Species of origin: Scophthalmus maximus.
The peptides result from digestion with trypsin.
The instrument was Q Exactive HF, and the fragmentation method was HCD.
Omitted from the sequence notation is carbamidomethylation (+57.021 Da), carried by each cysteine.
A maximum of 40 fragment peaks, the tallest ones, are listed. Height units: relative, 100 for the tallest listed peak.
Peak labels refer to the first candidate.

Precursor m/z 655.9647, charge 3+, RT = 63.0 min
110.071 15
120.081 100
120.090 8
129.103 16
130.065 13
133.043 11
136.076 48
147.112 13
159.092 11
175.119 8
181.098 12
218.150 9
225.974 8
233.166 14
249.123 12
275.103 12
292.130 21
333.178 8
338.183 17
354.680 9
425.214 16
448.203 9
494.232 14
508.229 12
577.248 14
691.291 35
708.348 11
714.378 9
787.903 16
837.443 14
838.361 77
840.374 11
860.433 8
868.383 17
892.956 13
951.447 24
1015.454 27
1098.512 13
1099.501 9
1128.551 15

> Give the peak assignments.
147.112  y1+ +K
218.150  y2+ +A
333.178  y3+ +D
448.203  y4+ +D
577.248  y5+ +E
691.291  y6+ +N
838.361  y7+ +F
951.447  y8+ +L
1098.512  y9+ +F
338.183  b3+ +SLH
425.214  b4+ +S
708.348  b6+ +PW
354.680  b6++
868.383  b7+ +C
1015.454  b8+ +F
508.229  b8++
129.103  y1-H2O+
110.071  imm(H)
120.081  imm(F)
133.043  imm(C(cam))
159.092  imm(W)

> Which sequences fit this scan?
SLHSPWCFLFNEDDAK (confidence 99%)

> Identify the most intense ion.
The m/z 120.081 peak is imm(F), meaning the immonium ion of phenylalanine.

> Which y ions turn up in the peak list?
y1, y2, y3, y4, y5, y6, y7, y8 and y9.